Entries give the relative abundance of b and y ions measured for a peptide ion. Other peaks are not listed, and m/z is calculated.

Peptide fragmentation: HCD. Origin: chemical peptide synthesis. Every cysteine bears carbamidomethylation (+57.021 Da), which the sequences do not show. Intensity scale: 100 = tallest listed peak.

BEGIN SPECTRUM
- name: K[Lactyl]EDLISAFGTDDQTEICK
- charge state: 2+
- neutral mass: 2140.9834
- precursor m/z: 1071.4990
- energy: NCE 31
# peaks
147.113,12 <y1>
330.166,23 <b2>
445.193,100 <b3>
558.277,66 <b4>
625.301,1 <b11++>
650.318,1 <y5>
671.361,18 <b5>
758.393,4 <b6>
792.864,1 <y14++>
829.430,6 <b7>
906.920,10 <y16++>
976.499,13 <b8>
1166.499,6 <y10>
1249.595,5 <b11>
1492.680,1 <b13>
END SPECTRUM

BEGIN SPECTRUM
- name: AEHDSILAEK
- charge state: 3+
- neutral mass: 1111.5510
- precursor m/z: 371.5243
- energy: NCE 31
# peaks
147.113,69 <y1>
174.100,4 <y3++>
201.087,14 <b2>
227.090,4 <b4++>
230.642,20 <y4++>
270.606,7 <b5++>
276.155,36 <y2>
287.184,2 <y5++>
338.146,10 <b3>
347.193,100 <y3>
383.690,1 <b7++>
453.173,21 <b4>
456.743,3 <y8++>
460.277,98 <y4>
540.205,61 <b5>
573.361,2 <y5>
653.289,30 <b6>
660.393,2 <y6>
766.373,2 <b7>
775.420,2 <y7>
837.410,1 <b8>
END SPECTRUM

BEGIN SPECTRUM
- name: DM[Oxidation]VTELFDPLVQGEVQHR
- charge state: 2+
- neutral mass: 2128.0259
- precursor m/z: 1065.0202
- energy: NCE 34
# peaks
175.119,37 <y1>
263.070,33 <b2>
312.178,6 <y2>
362.138,15 <b3>
463.186,8 <b4>
539.305,7 <y4>
581.820,5 <y10++>
592.228,6 <b5>
725.369,15 <y6>
853.427,16 <y7>
952.496,13 <y8>
1065.580,16 <y9>
1162.633,100 <y10>
1277.660,22 <y11>
1424.728,34 <y12>
1537.812,6 <y13>
END SPECTRUM

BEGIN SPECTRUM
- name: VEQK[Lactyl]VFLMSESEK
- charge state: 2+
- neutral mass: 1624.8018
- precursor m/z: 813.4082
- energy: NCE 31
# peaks
147.113,11 <y1>
229.118,50 <b2>
276.155,7 <y2>
357.177,34 <b3>
363.187,22 <y3>
402.219,1 <b6++>
492.230,11 <y4>
557.293,47 <b4>
579.262,39 <y5>
635.323,3 <y10++>
656.361,8 <b5>
699.353,5 <y11++>
710.303,39 <y6>
803.430,5 <b6>
823.387,37 <y7>
916.514,1 <b7>
970.455,100 <y8>
1069.523,71 <y9>
1269.640,26 <y10>
1350.661,1 <b11>
1397.698,10 <y11>
1526.741,1 <y12>
END SPECTRUM

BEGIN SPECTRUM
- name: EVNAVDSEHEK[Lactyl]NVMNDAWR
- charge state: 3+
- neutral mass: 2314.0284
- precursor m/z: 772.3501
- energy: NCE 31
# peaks
175.119,65 <y1>
229.118,40 <b2>
331.156,6 <y5++>
343.161,15 <b3>
414.198,68 <b4>
432.235,53 <y3>
513.267,1 <b5>
547.262,2 <y4>
603.290,11 <y9++>
661.305,17 <y5>
736.341,91 <y11++>
792.346,43 <y6>
800.862,5 <y12++>
844.368,34 <b8>
844.378,34 <y13++>
901.892,100 <y14++>
951.426,66 <y15++>
986.945,72 <y16++>
1005.457,30 <y8>
1043.966,73 <y17++>
1205.573,13 <y9>
1334.616,18 <y10>
1471.675,2 <y11>
END SPECTRUM

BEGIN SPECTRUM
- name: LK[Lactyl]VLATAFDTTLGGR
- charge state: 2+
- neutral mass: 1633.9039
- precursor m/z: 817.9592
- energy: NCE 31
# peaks
175.119,7 <y1>
232.140,1 <y2>
289.162,7 <y3>
314.207,100 <b2>
385.245,11 <b7++>
402.246,5 <y4>
413.276,55 <b3>
503.294,4 <y5>
526.360,7 <b4>
597.397,3 <b5>
604.341,21 <y6>
617.340,1 <b11++>
698.445,3 <b6>
702.393,2 <b13++>
719.368,7 <y7>
866.437,21 <y8>
916.550,1 <b8>
937.474,24 <y9>
1038.521,35 <y10>
1109.559,39 <y11>
1222.643,47 <y12>
1321.711,43 <y13>
1521.827,1 <y14>
END SPECTRUM

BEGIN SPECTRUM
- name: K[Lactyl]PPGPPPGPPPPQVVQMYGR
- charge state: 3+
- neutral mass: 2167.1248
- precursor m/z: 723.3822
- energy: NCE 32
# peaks
175.119,25 <y1>
298.176,8 <b2>
323.682,28 <b6++>
327.655,3 <y5++>
372.208,12 <b7++>
395.204,5 <y3>
400.719,18 <b8++>
449.245,26 <b9++>
452.250,16 <b4>
497.771,1 <b10++>
526.244,4 <y4>
549.303,8 <b5>
587.805,18 <y10++>
636.332,20 <y11++>
646.356,3 <b6>
654.303,18 <y5>
658.854,2 <b13++>
684.858,12 <y12++>
713.369,4 <y13++>
743.409,1 <b7>
753.371,10 <y6>
761.895,2 <y14++>
800.430,100 <b8>
852.440,10 <y7>
858.948,3 <y16++>
897.483,11 <b9>
980.498,9 <y8>
994.536,3 <b10>
997.514,1 <b19++>
1077.551,57 <y9>
1174.604,42 <y10>
1271.656,16 <y11>
1368.709,3 <y12>
1425.731,3 <y13>
END SPECTRUM

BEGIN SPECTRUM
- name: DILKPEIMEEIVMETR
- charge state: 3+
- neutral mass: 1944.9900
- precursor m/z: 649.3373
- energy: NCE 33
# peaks
175.119,12 <y1>
229.118,20 <b2>
268.628,1 <y4++>
276.167,38 <y2>
318.163,2 <y5++>
342.202,9 <b3>
374.705,1 <y6++>
405.209,21 <y3>
405.242,3 <b7++>
470.297,3 <b4>
535.284,2 <b9++>
536.250,75 <y4>
599.805,2 <b10++>
635.318,100 <y5>
696.393,12 <b6>
738.857,1 <y12++>
748.402,42 <y6>
802.905,1 <y13++>
809.477,34 <b7>
877.445,28 <y7>
940.517,17 <b8>
1006.487,21 <y8>
1069.560,16 <b9>
1137.528,7 <y9>
1198.602,29 <b10>
1250.612,1 <y10>
1311.687,3 <b11>
1476.707,3 <y12>
END SPECTRUM

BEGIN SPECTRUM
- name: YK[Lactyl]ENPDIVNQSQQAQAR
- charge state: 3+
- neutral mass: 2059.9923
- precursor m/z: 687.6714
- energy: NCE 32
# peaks
175.119,86 <y1>
246.156,14 <y2>
287.159,6 <y5++>
364.187,50 <b2>
374.215,100 <y3>
410.180,29 <b6++>
445.252,31 <y4>
466.722,6 <b7++>
493.229,25 <b3>
516.256,2 <b8++>
573.310,37 <y5>
607.272,34 <b4>
637.307,7 <b10++>
701.369,34 <y6>
704.325,6 <b5>
784.892,4 <y14++>
788.401,67 <y7>
819.352,48 <b6>
916.460,16 <y8>
932.436,18 <b7>
1030.502,59 <y9>
1031.504,15 <b8>
1129.571,16 <y10>
END SPECTRUM

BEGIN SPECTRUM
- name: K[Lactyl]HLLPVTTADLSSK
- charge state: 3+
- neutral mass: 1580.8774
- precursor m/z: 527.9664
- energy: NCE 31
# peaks
147.113,28 <y1>
234.145,16 <y2>
282.679,5 <b4++>
321.177,23 <y3>
331.205,20 <b5++>
338.182,31 <b2>
361.190,5 <y7++>
411.714,1 <y8++>
431.263,6 <b7++>
434.261,17 <y4>
451.266,28 <b3>
509.774,1 <y10++>
517.306,1 <b9++>
549.288,18 <y5>
564.350,100 <b4>
566.316,5 <y11++>
620.325,36 <y6>
661.403,29 <b5>
674.877,1 <b12++>
691.388,3 <y13++>
721.373,37 <y7>
760.472,27 <b6>
822.420,52 <y8>
921.489,4 <y9>
962.567,1 <b8>
END SPECTRUM

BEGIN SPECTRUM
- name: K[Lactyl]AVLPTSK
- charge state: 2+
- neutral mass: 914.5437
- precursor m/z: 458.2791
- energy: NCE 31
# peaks
147.113,25 <y1>
234.145,32 <y2>
272.160,52 <b2>
273.168,6 <y5++>
322.703,1 <y6++>
335.193,6 <y3>
371.229,65 <b3>
432.245,100 <y4>
484.313,8 <b4>
545.329,42 <y5>
581.366,2 <b5>
644.398,81 <y6>
682.413,1 <b6>
715.435,46 <y7>
769.445,1 <b7>
END SPECTRUM

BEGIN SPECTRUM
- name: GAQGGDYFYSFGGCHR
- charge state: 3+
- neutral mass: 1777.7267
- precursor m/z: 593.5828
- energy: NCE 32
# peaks
129.066,54 <b2>
175.119,100 <y1>
236.608,3 <y3++>
257.124,21 <b3>
265.119,6 <y4++>
293.629,8 <y5++>
312.178,8 <y2>
314.146,6 <b4>
367.164,13 <y6++>
410.680,10 <y7++>
492.211,23 <y8++>
529.230,20 <y4>
565.745,5 <y9++>
586.251,76 <y5>
647.277,12 <y10++>
733.320,50 <y6>
761.812,13 <y13++>
796.326,2 <b8>
820.352,81 <y7>
825.841,6 <y14++>
983.415,43 <y8>
1046.421,1 <b10>
1130.484,13 <y9>
1293.547,3 <y10>
END SPECTRUM